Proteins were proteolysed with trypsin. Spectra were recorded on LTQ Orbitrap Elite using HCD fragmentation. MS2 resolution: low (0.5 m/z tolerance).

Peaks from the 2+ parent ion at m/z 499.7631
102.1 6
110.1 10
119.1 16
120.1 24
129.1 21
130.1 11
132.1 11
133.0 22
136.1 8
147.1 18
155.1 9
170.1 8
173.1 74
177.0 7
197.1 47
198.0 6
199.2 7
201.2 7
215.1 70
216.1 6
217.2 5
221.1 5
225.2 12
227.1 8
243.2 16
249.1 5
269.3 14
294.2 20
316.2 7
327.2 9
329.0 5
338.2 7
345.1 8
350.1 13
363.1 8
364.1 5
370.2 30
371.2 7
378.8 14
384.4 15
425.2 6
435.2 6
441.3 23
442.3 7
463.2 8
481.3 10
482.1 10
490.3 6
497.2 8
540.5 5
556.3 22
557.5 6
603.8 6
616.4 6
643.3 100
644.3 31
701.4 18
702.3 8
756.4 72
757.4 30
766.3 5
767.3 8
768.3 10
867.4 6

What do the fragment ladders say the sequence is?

Precursor m/z = 499.7631, charge = 2+, neutral mass = 997.512 Da.

y ions read from the C-terminal end; the starting point is water plus a proton (19.018):
y1 147.1: +128.1 = K/Q
y2 294.2: +147.1 = F
y3 441.3: +147.1 = F
y4 556.3: +115.0 = D
y5 643.3: +87.0 = S
y6 756.4: +113.1 = L/I
Gap between the last y ion and the whole peptide (MH+): 242.1 = a gap that may be E + L/I, or K/Q + N (this step gives no order)

Sequence with mass gaps: (242.1 Da)LSDFF(K/Q). Each L may be isoleucine.

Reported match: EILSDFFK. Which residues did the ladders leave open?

242.1 Da is EI, whose residues add up to 242.127.
The peptide's calculated mass is 997.512 Da.

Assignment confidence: confident, 99%
Peak assignments:
102.1 a1
120.1 F immonium
129.1 y1-H2O
147.1 y1
215.1 a2
225.2 b2-H2O
243.2 b2
294.2 y2
338.2 b3-H2O
378.8 y6^2+
435.2 y7^2+
441.3 y3
442.3 y3 isotope
556.3 y4
557.5 y4 isotope
643.3 y5
644.3 y5 isotope
756.4 y6
757.4 y6 isotope